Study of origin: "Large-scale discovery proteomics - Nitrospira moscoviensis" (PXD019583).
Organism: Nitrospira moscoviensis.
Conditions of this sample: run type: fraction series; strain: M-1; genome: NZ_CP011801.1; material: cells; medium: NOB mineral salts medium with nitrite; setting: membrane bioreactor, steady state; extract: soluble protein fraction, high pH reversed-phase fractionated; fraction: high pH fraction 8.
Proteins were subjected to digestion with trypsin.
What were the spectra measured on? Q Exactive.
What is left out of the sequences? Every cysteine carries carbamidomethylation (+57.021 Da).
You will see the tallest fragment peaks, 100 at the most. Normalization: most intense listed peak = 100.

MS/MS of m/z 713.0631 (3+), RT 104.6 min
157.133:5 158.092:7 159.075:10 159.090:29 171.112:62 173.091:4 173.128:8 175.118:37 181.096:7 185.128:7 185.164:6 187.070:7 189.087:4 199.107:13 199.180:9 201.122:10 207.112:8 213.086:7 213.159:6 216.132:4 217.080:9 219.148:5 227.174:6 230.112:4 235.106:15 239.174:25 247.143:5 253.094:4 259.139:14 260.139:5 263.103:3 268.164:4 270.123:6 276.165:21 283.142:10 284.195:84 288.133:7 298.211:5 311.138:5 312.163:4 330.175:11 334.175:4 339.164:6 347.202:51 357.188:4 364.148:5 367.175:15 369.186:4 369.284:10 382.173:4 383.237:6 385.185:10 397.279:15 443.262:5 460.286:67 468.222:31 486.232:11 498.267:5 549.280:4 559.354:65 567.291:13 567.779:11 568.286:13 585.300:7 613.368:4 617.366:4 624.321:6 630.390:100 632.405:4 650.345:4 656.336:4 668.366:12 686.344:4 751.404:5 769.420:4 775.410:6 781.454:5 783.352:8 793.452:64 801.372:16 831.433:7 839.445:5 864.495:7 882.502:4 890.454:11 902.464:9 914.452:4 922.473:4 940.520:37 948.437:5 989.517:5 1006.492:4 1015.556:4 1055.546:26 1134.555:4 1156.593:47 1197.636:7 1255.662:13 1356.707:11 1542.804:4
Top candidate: VAILPTWTVTDFYAVLATR
Probability correct: 0.90
Chemical formula: C102H157N23O27; Error: +2.6 ppm; Bonds covered: 15 of 18; From protein: PIN domain-containing protein (NITMOv2_3173, A0A0K2GG26); Observed mass: 2136.167 Da
Peak identities: 175.118 y1 +R | 276.165 y2 +T | 347.202 y3 +A | 460.286 y4 +L | 559.354 y5 +V | 630.390 y6 +A | 793.452 y7 +Y | 940.520 y8 +F | 1055.546 y9 +D | 1156.593 y10 +T | 1255.662 y11 +V | 1356.707 y12 +T | 171.112 b2 +VA | 284.195 b3 +I | 397.279 b4 +L | 781.454 b7 +PTW | 882.502 b8 +T | 1197.636 b11 +VTD | 158.092 y1-NH3 | 259.139 y2-NH3 | 330.175 y3-NH3 | 443.262 y4-NH3 | 613.368 y6-NH3 | 864.495 b8-H2O | 369.284 a4 | 157.133 internal AI-CO | 173.091 internal AT | 173.128 internal TV-CO | 181.096 internal PT-H2O | 185.128 internal AI | 185.164 internal VL-CO | 189.087 internal TD-CO | 199.107 internal PT | 199.180 internal IL-CO | 201.122 internal TV | 207.112 internal YA-CO | 213.159 internal VL | 217.080 internal TD | 227.174 internal IL | 235.106 internal YA | 260.139 internal TW-CO | 263.103 internal DF | 270.123 internal TW-H2O | 283.142 internal FY-CO | 288.133 internal TW | 298.211 internal AIL | 311.138 internal FY | 334.175 internal YAV | 364.148 internal TDF | 367.175 internal PTW-H2O | 382.173 internal FYA | 385.185 internal PTW | 486.232 internal PTWT | 585.300 internal PTWTV | 686.344 internal PTWTVT | 159.090 imm. W
Apparently also in the isolation window: GEPDPGHLEFLQLVATQIAYAVDHVK, 4+, precursor 712.62. Ions: 187.070 b2 | 383.237 y3 | 498.267 y4 | 668.366 y6 | 831.433 y7 | 902.464 y8 | 1015.556 y9